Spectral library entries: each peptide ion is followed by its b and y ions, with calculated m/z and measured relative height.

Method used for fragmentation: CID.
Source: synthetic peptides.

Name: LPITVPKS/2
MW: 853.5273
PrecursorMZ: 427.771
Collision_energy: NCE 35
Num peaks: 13
211.144 15 b2
234.145 1 y2
322.703 6 y6++
324.228 8 b3
331.198 20 y3
371.229 100 y7++
375.250 10 b7++
524.344 10 b5
531.314 25 y5
621.397 3 b6
644.398 28 y6
741.451 8 y7
749.492 3 b7

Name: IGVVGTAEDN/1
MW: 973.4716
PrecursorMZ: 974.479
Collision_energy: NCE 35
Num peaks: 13
369.250 3 b4
377.130 2 y3
426.271 2 b5
448.167 4 y4
527.319 7 b6
549.215 8 y5
598.356 15 b7
606.237 34 y6
705.305 48 y7
727.398 26 b8
804.373 14 y8
842.425 100 b9
861.395 5 y9

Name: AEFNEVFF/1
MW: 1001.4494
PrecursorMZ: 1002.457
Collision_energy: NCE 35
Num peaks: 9
348.155 3 b3
462.198 2 b4
541.266 1 y4
591.241 15 b5
655.309 25 y5
690.309 91 b6
802.377 19 y6
837.378 100 b7
931.420 3 y7

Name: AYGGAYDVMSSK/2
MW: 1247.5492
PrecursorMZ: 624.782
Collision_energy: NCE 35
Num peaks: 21
234.145 3 y2
235.108 16 b2
292.129 5 b3
321.177 16 y3
349.151 4 b4
420.188 15 b5
450.710 1 y8++
452.217 11 y4
507.732 10 y10++
551.286 7 y5
583.251 10 b6
589.263 18 y11++
666.313 24 y6
698.278 4 b7
797.346 5 b8
829.376 50 y7
900.413 11 y8
928.387 8 b9
957.435 15 y9
1014.456 100 y10
1015.419 38 b10

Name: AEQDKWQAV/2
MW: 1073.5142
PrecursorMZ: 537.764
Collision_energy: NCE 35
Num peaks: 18
189.123 15 y2
201.087 7 b2
286.637 1 b5++
317.182 3 y3
329.146 6 b3
379.677 2 b6++
437.725 37 y7++
444.173 23 b4
479.225 100 b8++
502.246 4 y8++
503.261 9 y4
572.267 10 b5
631.356 4 y5
746.383 12 y6
758.347 9 b6
874.442 14 y7
886.405 47 b7
957.442 10 b8

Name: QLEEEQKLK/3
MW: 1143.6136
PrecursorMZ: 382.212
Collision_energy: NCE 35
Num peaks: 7
258.679 43 y4++
323.200 43 y5++
388.292 71 y3
443.219 71 b7++
452.243 100 y7++
499.761 29 b8++
508.785 14 y8++

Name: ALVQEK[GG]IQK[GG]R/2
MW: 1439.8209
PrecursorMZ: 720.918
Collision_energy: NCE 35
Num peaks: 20
284.197 7 b3
412.255 3 b4
417.257 42 y2
450.772 2 y5++
515.294 5 y6++
541.298 13 b5
545.315 79 y3
579.323 17 y7++
628.857 100 y8++
633.862 1 b9++
658.399 62 y4
685.399 10 y9++
783.436 15 b6
896.520 32 b7
900.537 50 y5
1024.579 15 b8
1029.580 50 y6
1157.639 22 y7
1256.707 4 y8
1266.716 23 b9

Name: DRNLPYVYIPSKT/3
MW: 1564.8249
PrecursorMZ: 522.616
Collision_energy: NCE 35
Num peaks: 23
216.626 2 y4++
248.160 1 y2
273.168 4 y5++
298.661 4 b5++
354.700 9 y6++
380.193 6 b6++
404.234 9 y7++
429.727 57 b7++
432.245 100 y4
499.262 4 b4
511.259 38 b8++
534.292 3 y9++
545.329 15 y5
567.801 83 b9++
616.327 1 b10++
659.843 1 b11++
708.393 33 y6
723.891 9 b12++
759.378 12 b6
807.461 4 y7
858.447 12 b7
1021.510 12 b8
1134.594 3 b9

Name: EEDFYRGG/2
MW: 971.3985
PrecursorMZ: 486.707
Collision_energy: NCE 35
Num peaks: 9
259.092 3 b2
289.162 53 y3
357.664 9 y6++
420.680 2 b6++
449.190 4 b7++
452.225 100 y4
599.294 9 y5
684.251 2 b5
714.321 13 y6

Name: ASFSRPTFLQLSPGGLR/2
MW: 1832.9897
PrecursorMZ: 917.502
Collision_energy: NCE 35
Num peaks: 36
288.203 2 y2
393.177 2 b4
402.246 1 y4
470.782 2 y9++
499.299 19 y5
504.269 2 b9++
549.278 26 b5
568.298 5 b10++
586.331 17 y6
624.840 1 b11++
643.367 3 y12++
668.356 2 b12++
699.415 13 y7
716.883 3 b13++
721.417 3 y13++
745.394 2 b14++
747.378 4 b7
764.933 6 y14++
773.904 2 b15++
827.473 13 y8
830.446 3 b16++
838.468 8 y15++
881.984 5 y16++
894.447 8 b8
940.557 14 y9
1007.531 7 b9
1087.626 10 y10
1135.589 12 b10
1188.674 3 y11
1248.674 15 b11
1285.726 100 y12
1335.706 31 b12
1432.758 2 b13
1489.780 2 b14
1546.801 2 b15
1659.885 11 b16

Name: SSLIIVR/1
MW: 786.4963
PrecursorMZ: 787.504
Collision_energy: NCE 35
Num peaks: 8
274.187 8 y2
288.155 38 b3
387.271 17 y3
401.239 100 b4
500.355 31 y4
514.324 51 b5
613.440 27 y5
700.472 4 y6

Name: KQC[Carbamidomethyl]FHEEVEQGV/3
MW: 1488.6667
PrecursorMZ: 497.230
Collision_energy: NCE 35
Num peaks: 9
175.108 8 y2
303.166 4 y3
415.684 2 b6++
480.206 3 b7++
529.740 9 b8++
594.261 21 b9++
658.290 73 b10++
681.293 1 y11++
686.801 100 b11++

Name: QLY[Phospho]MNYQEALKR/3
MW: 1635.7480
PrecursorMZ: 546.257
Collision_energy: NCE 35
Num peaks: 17
175.119 4 y1
242.150 3 b2
244.171 6 y4++
303.214 4 y2
308.692 7 y5++
372.722 31 y6++
416.298 7 y3
454.253 68 y7++
487.335 14 y4
511.275 74 y8++
576.795 55 y9++
616.378 18 y5
698.310 100 y10++
730.263 1 b5
744.436 6 y6
754.852 3 y11++
893.326 2 b6